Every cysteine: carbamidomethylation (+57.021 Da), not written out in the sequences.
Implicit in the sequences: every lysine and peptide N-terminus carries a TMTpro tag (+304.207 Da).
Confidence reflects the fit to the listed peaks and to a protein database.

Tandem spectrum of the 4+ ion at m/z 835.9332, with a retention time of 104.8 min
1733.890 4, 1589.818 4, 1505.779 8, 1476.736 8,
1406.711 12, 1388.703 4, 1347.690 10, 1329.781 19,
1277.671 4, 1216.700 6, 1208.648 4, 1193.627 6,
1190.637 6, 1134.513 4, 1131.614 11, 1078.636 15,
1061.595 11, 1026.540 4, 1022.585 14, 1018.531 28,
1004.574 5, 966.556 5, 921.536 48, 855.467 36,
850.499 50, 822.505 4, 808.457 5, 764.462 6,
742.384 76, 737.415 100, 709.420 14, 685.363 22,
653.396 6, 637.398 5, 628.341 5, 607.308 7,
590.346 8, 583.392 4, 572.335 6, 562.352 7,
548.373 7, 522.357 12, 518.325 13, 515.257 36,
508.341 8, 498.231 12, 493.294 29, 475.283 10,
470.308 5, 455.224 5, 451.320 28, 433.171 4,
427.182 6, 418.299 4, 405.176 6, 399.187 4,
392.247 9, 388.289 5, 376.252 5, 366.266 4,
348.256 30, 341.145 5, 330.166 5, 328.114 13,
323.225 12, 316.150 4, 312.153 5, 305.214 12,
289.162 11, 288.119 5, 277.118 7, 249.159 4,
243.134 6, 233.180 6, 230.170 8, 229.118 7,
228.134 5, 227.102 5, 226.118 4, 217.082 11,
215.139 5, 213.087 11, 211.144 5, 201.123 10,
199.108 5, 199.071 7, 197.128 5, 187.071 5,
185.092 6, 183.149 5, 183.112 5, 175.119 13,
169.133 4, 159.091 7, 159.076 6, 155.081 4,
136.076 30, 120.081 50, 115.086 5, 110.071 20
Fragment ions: 175.119 y1 +R, 289.162 y3 +GG, 515.257 y5 +PE, 628.341 y6 +L, 685.363 y7 +G, 742.384 y8 +G, 855.467 y9 +L, 1018.531 y10 +Y, 1131.614 y11 +L, 1347.690 y13 +SE, 1476.736 y14 +E, 1589.818 y15 +L, 392.247 b1 +S, 493.294 b2 +T, 590.346 b3 +P, 737.415 b4 +F, 850.499 b5 +L, 921.536 b6 +A, 1022.585 b7 +T, 1208.648 b9 +GE, 498.231 y5-NH3, 475.283 b2-H2O, 572.335 b3-H2O, 1004.574 b7-H2O, 1061.595 b8-H2O, 1190.637 b9-H2O, 1277.671 b10-H2O, 1406.711 b11-H2O, 1505.779 b12-H2O, 1733.890 b14-H2O, 562.352 a3, 709.420 a4, 822.505 a5, 159.076 internal-TG, 183.149 internal-LP-CO, 187.071 internal-GE, 199.071 internal-ES-H2O, 199.108 internal-TP, 201.123 internal-EV-CO, 211.144 internal-LP, 215.139 internal-LE-CO, 217.082 internal-ES, 227.102 internal-PE, 228.134 internal-LGG, 229.118 internal-EV, 243.134 internal-LE, 288.119 internal-TGE, 312.153 internal-LES-H2O, 316.150 internal-SEV, 330.166 internal-LES, 341.145 internal-PEGG, 120.081 immonium F, 136.076 immonium Y, 305.214 intact tag
First choice: STPFLATGESEVLDLESELYLGGLPEGGR
Estimated confidence: 0.99
Mods: only the fixed ones
Chemical formula: C142[13C]7H235N33[15N]2O51
Mass error: -0.3 ppm
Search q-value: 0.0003
Observed mass: 3339.704 Da
Order taken from the database: G8-E9, S10-D14, S17-E18, P25-E26

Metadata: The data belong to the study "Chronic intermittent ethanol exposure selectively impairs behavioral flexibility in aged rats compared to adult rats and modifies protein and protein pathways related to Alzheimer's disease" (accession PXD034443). Sample source (organism): Rattus norvegicus. Sample details: material: hippocampus; time: aged (70 weeks old at start); tmt mix: ethanol gavage and water gavage rats; fraction: 18. Digestion of the proteins employed trypsin. Spectrometer: Q Exactive HF.